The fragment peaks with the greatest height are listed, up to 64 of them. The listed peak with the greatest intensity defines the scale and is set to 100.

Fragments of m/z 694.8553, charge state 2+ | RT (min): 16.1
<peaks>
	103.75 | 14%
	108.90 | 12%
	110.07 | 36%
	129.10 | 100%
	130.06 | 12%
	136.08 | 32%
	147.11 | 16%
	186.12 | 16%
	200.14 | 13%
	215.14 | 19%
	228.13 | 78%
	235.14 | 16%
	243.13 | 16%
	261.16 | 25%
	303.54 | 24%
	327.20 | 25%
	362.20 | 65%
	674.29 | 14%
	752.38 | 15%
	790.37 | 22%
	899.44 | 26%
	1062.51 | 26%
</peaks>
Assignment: INVYFSESSSKK [probable]
Modified residues: none | Monoisotopic mass: 1387.6983 Da | Precursor mass error: -1.7 ppm | Explained intensity: 53% | Species: Anncaliia algerae | Measured neutral mass: 1387.696 Da
Peak assignments: y1-H2O+ at 129.10, b2+ at 228.13, imm Y at 136.08, y9+ at 1062.51, y8+ at 899.44, b3+ at 327.20, y1+ at 147.11, y7+ at 752.38, a2+ at 200.14

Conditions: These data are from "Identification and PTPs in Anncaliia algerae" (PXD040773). Sampled organism(s): Anncaliia algerae. Spores germinated 2 h at 20 °C; polar tubes sonicated and purified by centrifugation; proteins extracted (total SDS/DTT, SDS, or sequential SDS then DTT), trypsin digested; nano-LC C18, Q Exactive HF-X, data-dependent acquisition, Mascot search. Sample conditions: material: purified polar tubes from germinated spores; extract: total extract: 2.5% SDS with 100 mM DTT. enzyme=trypsin. MS2 fragmentation method: HCD.